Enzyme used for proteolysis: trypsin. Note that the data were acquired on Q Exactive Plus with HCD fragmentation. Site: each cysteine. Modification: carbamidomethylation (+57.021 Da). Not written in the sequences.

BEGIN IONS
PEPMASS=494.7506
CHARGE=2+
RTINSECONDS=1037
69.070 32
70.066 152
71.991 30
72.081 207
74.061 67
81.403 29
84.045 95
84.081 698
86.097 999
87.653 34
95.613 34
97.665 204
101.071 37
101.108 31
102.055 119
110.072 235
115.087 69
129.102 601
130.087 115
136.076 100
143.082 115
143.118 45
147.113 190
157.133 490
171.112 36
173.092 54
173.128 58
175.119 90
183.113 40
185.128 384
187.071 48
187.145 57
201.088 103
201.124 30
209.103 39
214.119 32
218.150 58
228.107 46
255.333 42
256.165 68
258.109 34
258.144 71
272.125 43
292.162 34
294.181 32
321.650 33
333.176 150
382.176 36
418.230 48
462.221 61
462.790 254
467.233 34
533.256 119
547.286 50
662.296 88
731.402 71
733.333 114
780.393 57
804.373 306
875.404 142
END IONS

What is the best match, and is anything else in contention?
- LAAAQ[Deamidated]AEGEK (near certain, 99%)

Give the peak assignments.
86.097: immonium L/I; 84.081: immonium K-NH3; 129.102: y1-H2O+; 157.133: a2+; 185.128: b2+; 804.373: y8+; 147.113: y1+; 333.176: y3+; 875.404: y9+; 102.055: immonium E; 533.256: y5+; 130.087: y1-NH3+; 143.082: int(AA); 733.333: y7+; 201.088: int(AQ[Deamidated]); 84.045: immonium E-H2O; 662.296: y6+; 258.144: y2-H2O+; 115.087: int(AA-CO); 256.165: b3+; 462.221: y4+; 173.092: int(AQ[Deamidated]-CO); 187.071: int(EG); 272.125: int(AAQ[Deamidated]); 258.109: int(AEG); 214.119: int(AAA); 101.108: immonium K

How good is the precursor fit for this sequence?
By calculation the m/z is 494.7509, which means an error of -0.6 ppm.

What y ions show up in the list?
y1, y3, y4, y5, y6, y7, y8 and y9.

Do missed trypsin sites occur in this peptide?
It has none.

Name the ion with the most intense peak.
The ion at m/z 86.097 is immonium L/I, corresponding to the immonium ion of leucine or isoleucine.